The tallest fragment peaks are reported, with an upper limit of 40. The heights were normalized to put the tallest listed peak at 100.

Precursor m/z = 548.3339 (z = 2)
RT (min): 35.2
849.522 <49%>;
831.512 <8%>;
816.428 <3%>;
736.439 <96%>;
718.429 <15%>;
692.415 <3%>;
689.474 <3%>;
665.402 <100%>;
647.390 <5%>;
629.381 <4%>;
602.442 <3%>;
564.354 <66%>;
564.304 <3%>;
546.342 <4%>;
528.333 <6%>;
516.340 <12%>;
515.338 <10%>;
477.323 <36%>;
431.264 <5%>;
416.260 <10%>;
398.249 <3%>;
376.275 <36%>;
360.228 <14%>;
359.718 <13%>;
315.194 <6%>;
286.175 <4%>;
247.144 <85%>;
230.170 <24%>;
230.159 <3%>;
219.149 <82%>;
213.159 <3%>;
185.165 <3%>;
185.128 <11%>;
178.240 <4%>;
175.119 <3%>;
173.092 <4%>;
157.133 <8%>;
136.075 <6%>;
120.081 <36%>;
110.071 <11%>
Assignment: FVIATSTK(+229.16), confident
Modifications: a TMT 6/10/11-plex tag on K8
Elemental formula: C48[13C]4H87N10[15N]O14
Monoisotopic mass: 1094.6539 Da
Cleavages seen: 6 of 7
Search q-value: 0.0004
Protein: 60S ribosomal protein L6 (A0ABI7Y2M1)
Protein positions: 218-225
Residues the ladder does not order: F1-V2
Peak annotations: 120.081: imm. F, 157.133: internal IA-CO, 173.092: internal AT, 185.128: internal IA, 185.165: internal VI-CO, 213.159: internal VI, 219.149: a2, 230.170: tag ion, 247.144: b2, 286.175: internal IAT, 359.718: y5-H2O^2+, 360.228: b3, 376.275: y1, 416.260: y6-H2O^2+, 431.264: b4, 477.323: y2, 546.342: y3-H2O, 564.354: y3, 647.390: y4-H2O, 665.402: y4, 718.429: y5-H2O, 736.439: y5, 831.512: y6-H2O, 849.522: y6

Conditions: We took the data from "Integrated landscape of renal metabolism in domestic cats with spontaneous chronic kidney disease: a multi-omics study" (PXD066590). Species sampled: Felis catus. Experimental condition: material: kidney medulla. Proteins were subjected to digestion with trypsin. MS/MS acquired on Orbitrap Fusion Lumos.